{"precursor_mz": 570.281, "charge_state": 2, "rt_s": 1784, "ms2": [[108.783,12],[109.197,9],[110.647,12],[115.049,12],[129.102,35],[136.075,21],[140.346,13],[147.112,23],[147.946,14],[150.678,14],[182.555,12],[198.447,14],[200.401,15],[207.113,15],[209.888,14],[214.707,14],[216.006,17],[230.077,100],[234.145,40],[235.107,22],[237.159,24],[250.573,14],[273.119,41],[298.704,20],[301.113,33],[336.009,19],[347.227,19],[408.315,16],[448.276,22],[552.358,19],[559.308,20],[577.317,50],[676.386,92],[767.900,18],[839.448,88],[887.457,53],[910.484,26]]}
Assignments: 115.049: b2+ | 129.102: y1-H2O+ | 136.075: imm Y | 147.112: y1+ | 207.113: int. AY-CO | 230.077: b3+ | 234.145: y2+ | 235.107: int. AY | 273.119: a4+ | 301.113: b4+ | 347.227: y3+ | 448.276: y4+ | 559.308: y5-H2O+ | 577.317: y5+ | 676.386: y6+ | 839.448: y7+ | 910.484: y8+
Top candidate: GGDAYVETLSK
Confidence: very high, 99%
PTMs: none
Elemental formula: C49H78N12O19
Calculated mass: 1138.5506 Da
Bonds covered: 9 of 10
Species: Flavobacterium johnsoniae
Precursor neutral mass: 1138.547 Da
Order not shown by the fragments: none

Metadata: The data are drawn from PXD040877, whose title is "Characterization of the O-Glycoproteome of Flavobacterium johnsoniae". Species: Flavobacterium johnsoniae UW101. Experimental condition: strain: UW101; extract: SDS-PAGE gel bands, trypsin digest. Protease for the digest: trypsin. The mass spectrometer used for acquisition was Orbitrap Fusion Lumos.